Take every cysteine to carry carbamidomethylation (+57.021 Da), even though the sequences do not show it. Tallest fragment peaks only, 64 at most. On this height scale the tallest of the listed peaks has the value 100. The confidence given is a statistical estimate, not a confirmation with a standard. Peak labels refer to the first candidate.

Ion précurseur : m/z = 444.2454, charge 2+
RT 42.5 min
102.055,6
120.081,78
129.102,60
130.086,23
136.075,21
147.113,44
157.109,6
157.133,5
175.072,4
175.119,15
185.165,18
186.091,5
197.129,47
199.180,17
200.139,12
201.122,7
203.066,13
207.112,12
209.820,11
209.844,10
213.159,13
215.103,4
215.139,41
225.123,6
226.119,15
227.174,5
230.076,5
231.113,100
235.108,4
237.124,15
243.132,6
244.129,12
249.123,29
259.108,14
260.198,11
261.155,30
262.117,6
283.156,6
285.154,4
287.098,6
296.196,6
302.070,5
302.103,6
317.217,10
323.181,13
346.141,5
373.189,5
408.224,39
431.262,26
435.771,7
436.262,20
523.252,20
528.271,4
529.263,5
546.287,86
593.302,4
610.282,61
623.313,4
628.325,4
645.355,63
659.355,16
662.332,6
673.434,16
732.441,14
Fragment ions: 546.287: y5; 645.355: y6; 610.282: b6-H2O; 129.102: y1-H2O; 147.113: y1; 215.139: a2; 431.262: y4; 130.086: y1-NH3; 323.181: y6^2; 260.198: y2; 317.217: y3; 287.098: int DNG; 243.132: b2; 102.055: a1; 225.123: b2-H2O; 529.263: y5-NH3; 628.325: y6-NH3; 528.271: y5-H2O; 285.154: int NGL
Likeliest peptide: ELVDNGLK, almost certain, 99%
Theoretical neutral mass: 886.4760 Da
Error: +0.3 ppm
Bonds covered: 6 of 7
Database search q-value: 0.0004
Protein: Probable phosphoketolase (BSQ49_05445, A0A3Q8CC37)
Protein positions: 600-607
Residues whose order the peaks leave open: E1-L2

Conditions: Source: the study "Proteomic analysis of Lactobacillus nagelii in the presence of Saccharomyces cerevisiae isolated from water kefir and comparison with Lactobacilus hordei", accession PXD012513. The sample: organism: Liquorilactobacillus hordei; strain: TMW 1.1822; material: whole culture cells; treatment: none (single culture); time: 10 hour; medium: water kefir medium. The digesting enzyme was trypsin. Instrument = Q Exactive HF; fragmentation = HCD.